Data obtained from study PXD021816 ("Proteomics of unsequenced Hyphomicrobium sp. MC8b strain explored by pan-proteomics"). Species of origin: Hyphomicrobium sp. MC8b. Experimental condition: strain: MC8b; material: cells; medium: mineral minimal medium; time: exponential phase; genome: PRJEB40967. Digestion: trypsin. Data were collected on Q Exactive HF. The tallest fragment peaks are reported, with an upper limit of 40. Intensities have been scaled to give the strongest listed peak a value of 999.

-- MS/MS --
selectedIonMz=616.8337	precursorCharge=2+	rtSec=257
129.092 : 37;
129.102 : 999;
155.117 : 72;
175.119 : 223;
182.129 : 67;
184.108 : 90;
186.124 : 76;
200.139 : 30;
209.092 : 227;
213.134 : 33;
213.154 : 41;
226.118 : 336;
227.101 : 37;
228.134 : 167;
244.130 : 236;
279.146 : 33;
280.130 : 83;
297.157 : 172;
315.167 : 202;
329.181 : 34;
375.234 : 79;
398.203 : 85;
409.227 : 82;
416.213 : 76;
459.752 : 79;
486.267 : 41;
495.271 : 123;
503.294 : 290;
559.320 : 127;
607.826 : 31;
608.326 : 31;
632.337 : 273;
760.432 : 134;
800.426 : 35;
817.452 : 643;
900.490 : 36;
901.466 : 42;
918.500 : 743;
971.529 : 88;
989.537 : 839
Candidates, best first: {"DKATGKEQSIR": "99%"}
Chemical formula: C50H89N17O19
Precursor error: +0.6 ppm
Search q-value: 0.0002
Measured neutral mass: 1231.653 Da
Marked peaks: {"y1": 175.119, "internal GK": 186.124, "internal KA": 200.139, "b2-18": 226.118, "b2-17": 227.101, "b2": 244.130, "b3-18": 297.157, "b3": 315.167, "internal QSI": 329.181, "y3": 375.234, "b4-18": 398.203, "y7^2": 409.227, "b4": 416.213, "y8^2": 459.752, "y4-17": 486.267, "y9^2": 495.271, "y4": 503.294, "y10^2": 559.320, "prec-18^2": 607.826, "prec-17^2": 608.326, "y5": 632.337, "y6": 760.432, "y7-17": 800.426, "y7": 817.452, "y8-18": 900.490, "y8-17": 901.466, "y8": 918.500, "y9-18": 971.529, "y9": 989.537}